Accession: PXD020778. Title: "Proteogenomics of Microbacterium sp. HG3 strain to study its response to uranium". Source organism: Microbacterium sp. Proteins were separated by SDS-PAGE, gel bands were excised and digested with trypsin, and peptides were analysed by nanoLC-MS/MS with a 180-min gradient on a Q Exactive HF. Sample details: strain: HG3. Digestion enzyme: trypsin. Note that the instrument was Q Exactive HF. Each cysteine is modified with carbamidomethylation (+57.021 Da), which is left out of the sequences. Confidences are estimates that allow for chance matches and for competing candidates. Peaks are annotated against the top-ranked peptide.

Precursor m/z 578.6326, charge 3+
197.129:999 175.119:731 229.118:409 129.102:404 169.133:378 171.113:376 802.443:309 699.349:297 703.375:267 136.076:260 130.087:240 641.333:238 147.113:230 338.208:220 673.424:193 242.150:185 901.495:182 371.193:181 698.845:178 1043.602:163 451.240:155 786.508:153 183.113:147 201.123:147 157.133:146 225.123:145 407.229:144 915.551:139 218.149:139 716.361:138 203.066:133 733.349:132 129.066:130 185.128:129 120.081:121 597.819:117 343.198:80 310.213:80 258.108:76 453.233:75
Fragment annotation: 120.081 [Imm-F]; 175.119 [y1]; 197.129 [a2]; 225.123 [b2]; 310.213 [a3]; 338.208 [b3]; 451.240 [y7^2]; 453.233 [b4]; 597.819 [y10^2]; 641.333 [y11^2]; 698.845 [y12^2]; 699.349 [y12^2 isotope]
Hits:
1) [-17.0265]-QLLDSGVHFGHQTRR | high
PTMs: cyclisation to pyroglutamate on the N-terminus | Formula: C75H116N26O22 | Monoisotopic mass: 1732.8757 Da | Error: +0.1 ppm | Explained intensity: 37% | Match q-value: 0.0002 | Observed mass: 1732.876 Da | Stretches of unproven order: Q1-L2, G6-H8, F9-R14
Likely also present: IGAELVKEVAK, charge 2, m/z 578.85; its peaks: 147.113 [y1]; 171.113 [b2]; 218.149 [y2]; 242.150 [b3]; 371.193 [b4]; 673.424 [y6]; 786.508 [y7]; 915.551 [y8]